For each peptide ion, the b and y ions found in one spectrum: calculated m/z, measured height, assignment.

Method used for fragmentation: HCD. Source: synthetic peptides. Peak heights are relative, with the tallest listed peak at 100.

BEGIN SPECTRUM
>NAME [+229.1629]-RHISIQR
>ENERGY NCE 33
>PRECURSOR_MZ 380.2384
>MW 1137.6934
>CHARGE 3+
Mass;Relative;assignment
175.119;54;y1
193.639;16;b1++
262.169;14;b2++
303.178;11;y2
308.692;2;y5++
318.711;6;b3++
362.227;49;b4++
377.222;18;y6++
386.271;18;b1
416.262;21;y3
418.769;27;b5++
482.798;33;b6++
503.294;100;y4
523.330;2;b2
616.378;28;y5
723.446;4;b4
753.437;13;y6
836.530;1;b5
END SPECTRUM

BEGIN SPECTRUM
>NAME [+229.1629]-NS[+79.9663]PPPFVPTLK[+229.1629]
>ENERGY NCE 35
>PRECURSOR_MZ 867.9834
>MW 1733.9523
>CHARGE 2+
Mass;Relative;assignment
344.213;26;b1
376.276;38;y1
489.360;10;y2
511.211;29;b2
564.355;12;y8++
590.407;3;y3
612.881;13;y9++
687.460;100;y4
786.529;12;y5
933.597;3;y6
949.438;2;b6
1030.650;18;y7
1048.507;3;b7
1127.703;23;y8
1224.755;53;y9
END SPECTRUM

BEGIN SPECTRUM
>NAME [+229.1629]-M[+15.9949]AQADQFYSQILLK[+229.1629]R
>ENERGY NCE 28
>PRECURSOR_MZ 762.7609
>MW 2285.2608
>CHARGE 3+
Mass;Relative;assignment
175.119;25;y1
266.692;1;y2++
323.234;2;y3++
377.206;12;b1
379.776;3;y4++
436.318;3;y5++
448.243;4;b2
500.347;4;y6++
532.377;3;y2
543.863;4;y7++
576.301;4;b3
625.395;5;y8++
645.461;4;y3
647.338;3;b4
698.929;4;y9++
758.545;6;y4
762.959;100;y10++
820.472;5;y11++
855.991;7;y12++
871.629;3;y5
890.424;5;b6
920.020;6;y13++
955.539;17;y14++
1037.492;4;b7
1056.582;4;b14++
1086.720;3;y7
1200.556;1;b8
1249.783;2;y8
END SPECTRUM

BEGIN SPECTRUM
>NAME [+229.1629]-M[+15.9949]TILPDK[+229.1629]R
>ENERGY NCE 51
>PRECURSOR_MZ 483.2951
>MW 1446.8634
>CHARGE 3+
Mass;Relative;assignment
175.119;56;y1
266.692;100;y2++
324.206;3;y3++
372.732;9;y4++
377.206;7;b1
429.274;4;y5++
478.253;8;b2
485.816;13;y6++
532.377;21;y2
591.337;1;b3
647.404;1;y3
744.457;13;y4
857.541;3;y5
END SPECTRUM

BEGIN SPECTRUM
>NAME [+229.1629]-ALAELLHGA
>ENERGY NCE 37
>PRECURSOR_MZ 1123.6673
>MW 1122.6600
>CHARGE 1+
Mass;Relative;assignment
284.135;14;y3
301.207;21;b1
397.219;2;y4
414.291;24;b2
485.328;26;b3
614.371;100;b4
727.455;59;b5
840.539;22;b6
977.598;2;b7
END SPECTRUM

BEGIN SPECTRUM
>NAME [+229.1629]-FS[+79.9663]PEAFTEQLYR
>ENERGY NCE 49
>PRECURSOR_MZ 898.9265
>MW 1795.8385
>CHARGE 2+
Mass;Relative;assignment
175.119;100;y1
338.182;19;y2
377.239;86;b1
451.266;13;y3
544.237;6;b2
579.325;27;y4
708.367;9;y5
770.332;9;b4
809.415;8;y6
841.369;5;b5
956.484;7;y7
1027.521;6;y8
END SPECTRUM

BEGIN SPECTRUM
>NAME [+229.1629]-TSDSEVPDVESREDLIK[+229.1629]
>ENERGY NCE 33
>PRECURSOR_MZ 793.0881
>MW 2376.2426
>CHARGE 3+
Mass;Relative;assignment
331.218;22;b1
376.276;65;y1
418.250;11;b2
489.360;26;y2
501.811;2;y6++
533.277;68;b3
545.327;56;y7++
602.444;45;y3
609.848;2;y8++
620.309;18;b4
659.382;81;y9++
716.896;2;y10++
749.352;100;b5
765.422;23;y11++
766.375;6;b12++
814.956;12;y12++
830.897;2;b13++
846.513;16;y5
848.420;63;b6
879.478;3;y13++
888.410;31;b14++
922.994;26;y14++
944.952;4;b15++
945.473;5;b7
980.507;5;y15++
1001.494;5;b16++
1024.023;8;y16++
1060.500;43;b8
1089.646;6;y7
1218.689;3;y8
1288.611;7;b10
1317.758;5;y9
1432.785;1;y10
1529.837;17;y11
1628.906;2;y12
END SPECTRUM

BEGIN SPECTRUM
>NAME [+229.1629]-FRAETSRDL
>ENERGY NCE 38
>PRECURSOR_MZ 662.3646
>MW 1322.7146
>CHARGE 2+
Mass;Relative;assignment
132.102;4;y1
247.129;7;y2
367.213;2;b4++
377.239;11;b1
403.230;4;y3
461.253;2;b6++
474.249;2;y8++
490.262;6;y4
533.340;13;b2
539.304;63;b7++
591.310;24;y5
596.817;100;b8++
604.377;3;b3
720.352;6;y6
733.419;15;b4
791.389;18;y7
921.499;6;b6
947.490;3;y8
END SPECTRUM

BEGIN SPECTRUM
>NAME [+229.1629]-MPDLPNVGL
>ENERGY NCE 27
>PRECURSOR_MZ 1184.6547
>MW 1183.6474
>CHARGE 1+
Mass;Relative;assignment
361.211;32;b1
458.263;2;b2
499.287;24;y5
573.290;90;b3
612.372;6;y6
686.374;100;b4
783.427;6;b5
824.451;50;y8
897.470;16;b6
996.539;40;b7
1053.560;12;b8
END SPECTRUM

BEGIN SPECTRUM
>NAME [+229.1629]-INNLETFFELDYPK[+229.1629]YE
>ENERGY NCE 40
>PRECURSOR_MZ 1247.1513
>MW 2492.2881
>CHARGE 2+
Mass;Relative;assignment
343.254;46;b1
457.297;43;b2
571.340;68;b3
668.382;13;y3
684.424;36;b4
765.434;100;y4
813.467;51;b5
914.514;24;b6
928.498;40;y5
1061.583;15;b7
1156.609;4;y7
1208.651;6;b8
1285.651;2;y8
1337.694;6;b9
1432.720;2;y9
1450.778;2;b10
1565.805;4;b11
END SPECTRUM

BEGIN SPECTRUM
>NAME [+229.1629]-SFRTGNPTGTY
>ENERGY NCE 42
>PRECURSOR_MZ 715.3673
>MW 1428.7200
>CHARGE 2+
Mass;Relative;assignment
182.081;100;y1
283.129;44;y2
317.202;51;b1
340.150;5;y3
389.724;13;b5++
441.198;5;y4
446.746;90;b6++
464.271;54;b2
495.272;54;b7++
538.251;54;y5
545.796;33;b8++
557.270;3;y10++
574.307;54;b9++
620.372;18;b3
624.830;15;b10++
778.441;51;b5
892.484;100;b6
966.464;10;y9
1090.584;8;b8
1113.532;23;y10
1147.606;10;b9
END SPECTRUM

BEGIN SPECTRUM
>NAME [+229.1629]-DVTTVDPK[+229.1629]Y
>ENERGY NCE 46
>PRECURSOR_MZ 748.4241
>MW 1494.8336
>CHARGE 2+
Mass;Relative;assignment
345.197;100;b1
444.266;32;b2
539.339;18;y2
545.313;34;b3
636.392;80;y3
646.361;22;b4
745.429;6;b5
860.456;29;b6
END SPECTRUM

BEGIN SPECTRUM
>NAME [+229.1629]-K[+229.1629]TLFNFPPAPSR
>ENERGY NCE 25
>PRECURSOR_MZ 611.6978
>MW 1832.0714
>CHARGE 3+
Mass;Relative;assignment
175.119;14;y1
294.218;5;b1++
312.677;31;y6++
344.742;5;b2++
359.204;3;y3
386.211;2;y7++
401.284;29;b3++
474.818;18;b4++
527.294;19;y5
531.839;41;b5++
605.373;100;b6++
624.346;57;y6
653.900;9;b7++
737.945;24;b9++
771.415;10;y7
829.987;9;b11++
885.458;12;y8
1032.526;12;y9
1062.671;4;b5
1209.740;12;b6
1246.658;2;y11
END SPECTRUM